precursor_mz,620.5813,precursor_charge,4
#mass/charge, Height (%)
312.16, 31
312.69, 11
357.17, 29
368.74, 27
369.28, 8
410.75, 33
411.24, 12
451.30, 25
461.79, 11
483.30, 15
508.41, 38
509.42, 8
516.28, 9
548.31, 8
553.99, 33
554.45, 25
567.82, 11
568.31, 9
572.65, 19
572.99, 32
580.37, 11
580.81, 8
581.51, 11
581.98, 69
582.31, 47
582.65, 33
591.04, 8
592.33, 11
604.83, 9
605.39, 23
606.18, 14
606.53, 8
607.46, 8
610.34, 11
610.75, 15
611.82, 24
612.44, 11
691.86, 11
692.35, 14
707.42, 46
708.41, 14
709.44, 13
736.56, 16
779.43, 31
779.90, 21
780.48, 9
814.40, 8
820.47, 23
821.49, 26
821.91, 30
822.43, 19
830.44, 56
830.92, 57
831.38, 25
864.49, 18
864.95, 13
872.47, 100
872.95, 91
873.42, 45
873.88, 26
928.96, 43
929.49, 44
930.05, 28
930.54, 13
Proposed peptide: (+304.21)-SVSELPIM(+15.99)HQDWLN(+0.98)GK(+304.21) (90%)
Calculated mass: 2478.3038 Da | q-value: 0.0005
What each peak is: 451.30 y1; 508.41 y2; 312.16 y3²⁺; 736.56 y4; 830.92 y11²⁺; 553.99 y11³⁺; 707.42 b4; 820.47 b5; 779.43 b11²⁺; 872.47 b12²⁺; 928.96 b13²⁺; 605.39 y3-H2O; 509.42 y2+i; 708.41 b4+i

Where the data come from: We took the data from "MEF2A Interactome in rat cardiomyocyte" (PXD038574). Biological source: Rattus norvegicus. Digest: trypsin. Instrument and fragmentation method: Orbitrap Fusion, CID. MS2 resolution: low (0.5 m/z tolerance).